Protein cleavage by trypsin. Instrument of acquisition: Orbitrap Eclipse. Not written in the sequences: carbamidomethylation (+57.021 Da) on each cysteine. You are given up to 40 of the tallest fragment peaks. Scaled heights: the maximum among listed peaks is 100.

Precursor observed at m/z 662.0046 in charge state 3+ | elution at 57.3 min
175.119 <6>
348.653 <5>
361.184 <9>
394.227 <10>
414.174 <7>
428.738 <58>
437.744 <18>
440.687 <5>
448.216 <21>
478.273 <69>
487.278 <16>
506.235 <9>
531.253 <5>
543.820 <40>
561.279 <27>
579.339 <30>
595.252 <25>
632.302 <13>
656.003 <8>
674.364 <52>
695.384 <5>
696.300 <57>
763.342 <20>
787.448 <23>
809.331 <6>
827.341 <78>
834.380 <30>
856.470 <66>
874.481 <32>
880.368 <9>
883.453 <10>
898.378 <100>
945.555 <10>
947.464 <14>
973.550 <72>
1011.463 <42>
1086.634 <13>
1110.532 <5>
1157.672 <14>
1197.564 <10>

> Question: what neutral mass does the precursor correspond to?
Result 1982.992 Da; calc: (m/z − 1.00728) × 3.

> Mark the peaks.
m/z 175.119: y1
m/z 361.184: y3
m/z 448.216: y4
m/z 595.252: y5
m/z 696.300: y6
m/z 348.653: y6^2+
m/z 827.341: y7
m/z 414.174: y7^2+
m/z 898.378: y8
m/z 1011.463: y9
m/z 506.235: y9^2+
m/z 1110.532: y10
m/z 1197.564: y11
m/z 561.279: b5
m/z 674.364: b6
m/z 787.448: b7
m/z 394.227: b7^2+
m/z 874.481: b8
m/z 437.744: b8^2+
m/z 973.550: b9
m/z 487.278: b9^2+
m/z 1086.634: b10
m/z 543.820: b10^2+
m/z 1157.672: b11
m/z 579.339: b11^2+
m/z 695.384: b13^2+
m/z 531.253: y5-64
m/z 632.302: y6-64
m/z 763.342: y7-64
m/z 809.331: y7-18
m/z 834.380: y8-64
m/z 880.368: y8-18
m/z 440.687: y8-18^2+
m/z 947.464: y9-64
m/z 856.470: b8-18
m/z 428.738: b8-18^2+
m/z 478.273: b9-18^2+
m/z 945.555: a9
m/z 656.003: prec-18^3+

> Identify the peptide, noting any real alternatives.
RFAADIISVLAMTM(ox)SGER
Reliability: secure, 99%

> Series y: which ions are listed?
y1, y3, y4, y5, y6, y7, y8, y9, y10 and y11.

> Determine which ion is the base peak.
The ion at m/z 898.378 is y8, corresponding to the last 8 residues (AMTMSGER), charge 1+.

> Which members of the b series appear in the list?
b5, b6, b7, b8, b9, b10, b11 and b13.